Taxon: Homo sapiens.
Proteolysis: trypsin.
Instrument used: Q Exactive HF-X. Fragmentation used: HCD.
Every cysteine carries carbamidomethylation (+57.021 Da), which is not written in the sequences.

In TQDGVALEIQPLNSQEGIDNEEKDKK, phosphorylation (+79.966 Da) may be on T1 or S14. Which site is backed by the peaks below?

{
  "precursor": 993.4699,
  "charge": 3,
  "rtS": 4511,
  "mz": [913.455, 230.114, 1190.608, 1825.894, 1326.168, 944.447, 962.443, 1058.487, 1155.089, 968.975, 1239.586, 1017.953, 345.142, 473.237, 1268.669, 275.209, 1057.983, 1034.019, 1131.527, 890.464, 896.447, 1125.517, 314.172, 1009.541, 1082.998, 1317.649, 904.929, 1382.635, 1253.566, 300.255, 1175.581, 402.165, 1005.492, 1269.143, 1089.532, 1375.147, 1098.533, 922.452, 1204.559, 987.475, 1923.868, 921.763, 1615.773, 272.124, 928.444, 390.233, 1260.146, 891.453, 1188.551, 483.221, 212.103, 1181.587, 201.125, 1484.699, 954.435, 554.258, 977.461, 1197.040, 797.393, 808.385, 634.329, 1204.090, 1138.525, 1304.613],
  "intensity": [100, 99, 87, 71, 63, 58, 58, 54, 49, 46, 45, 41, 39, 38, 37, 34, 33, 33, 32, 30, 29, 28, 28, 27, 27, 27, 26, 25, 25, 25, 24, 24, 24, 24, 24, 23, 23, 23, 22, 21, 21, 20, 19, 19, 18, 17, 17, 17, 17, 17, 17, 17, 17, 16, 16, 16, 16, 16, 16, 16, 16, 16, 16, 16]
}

S14, not T1, is consistent with b2 at 230.114, y16^2+ at 962.443 and y21^2+ at 1239.586. The site is S14, that is, TQDGVALEIQPLNS(+79.97)QEGIDNEEKDKK.

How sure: secure
Peak identities: 275.209 y2, 390.233 y3, 890.464 y7, 1005.492 y8, 1175.581 y10, 1304.613 y11, 1923.868 y16, 962.443 y16^2+, 1082.998 y18^2+, 1204.090 y20^2+, 1239.586 y21^2+, 1317.649 y23^2+, 1375.147 y24^2+, 230.114 b2, 345.142 b3, 402.165 b4, 1615.773 y14-98, 808.385 y14-98^2+, 1825.894 y16-98, 913.455 y16-98^2+, 977.461 y17-98^2+, 1017.953 y17-17^2+, 1034.019 y18-98^2+, 1098.533 y19-98^2+, 1138.525 y19-18^2+, 1155.089 y20-98^2+, 1190.608 y21-98^2+, 1268.669 y23-98^2+, 1326.168 y24-98^2+, 212.103 b2-18, 483.221 b5-18, 554.258 b6-18, 987.475 precursor-18^3+, 272.124 int. DGV, 314.172 int. ALE